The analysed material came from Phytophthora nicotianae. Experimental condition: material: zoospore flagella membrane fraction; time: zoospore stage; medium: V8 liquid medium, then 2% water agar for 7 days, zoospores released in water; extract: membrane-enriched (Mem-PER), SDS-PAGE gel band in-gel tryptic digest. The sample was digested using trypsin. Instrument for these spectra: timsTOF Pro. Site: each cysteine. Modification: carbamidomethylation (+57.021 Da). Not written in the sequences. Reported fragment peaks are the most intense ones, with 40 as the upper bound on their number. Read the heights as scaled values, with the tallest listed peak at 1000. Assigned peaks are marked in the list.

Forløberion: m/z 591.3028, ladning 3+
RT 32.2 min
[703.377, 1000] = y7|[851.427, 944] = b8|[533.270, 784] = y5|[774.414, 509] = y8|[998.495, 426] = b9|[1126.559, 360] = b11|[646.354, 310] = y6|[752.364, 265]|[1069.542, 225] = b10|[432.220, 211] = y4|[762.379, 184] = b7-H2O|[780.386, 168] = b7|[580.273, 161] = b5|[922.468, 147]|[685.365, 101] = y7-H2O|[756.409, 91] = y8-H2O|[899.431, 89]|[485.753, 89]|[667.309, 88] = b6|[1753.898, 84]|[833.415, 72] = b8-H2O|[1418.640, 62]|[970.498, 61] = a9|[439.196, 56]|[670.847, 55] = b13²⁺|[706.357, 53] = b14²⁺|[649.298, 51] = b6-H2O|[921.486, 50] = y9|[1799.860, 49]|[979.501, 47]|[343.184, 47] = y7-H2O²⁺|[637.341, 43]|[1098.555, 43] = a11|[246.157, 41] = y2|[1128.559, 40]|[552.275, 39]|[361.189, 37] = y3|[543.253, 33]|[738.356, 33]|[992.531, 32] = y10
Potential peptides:
* VDDHISIAFAGLTADAR | high
Formula: C77H122N22O26
Calculated mass: 1770.8901 Da
Mass error: -2.0 ppm
Intensity explained: 85%
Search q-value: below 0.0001
Protein match: Proteasome subunit alpha type (L914_03943, W2HBV4)
Position in protein: 66-82
Taxon: Phytophthora nicotianae
Order not fixed by the main ion series: V1-I5, A16-R17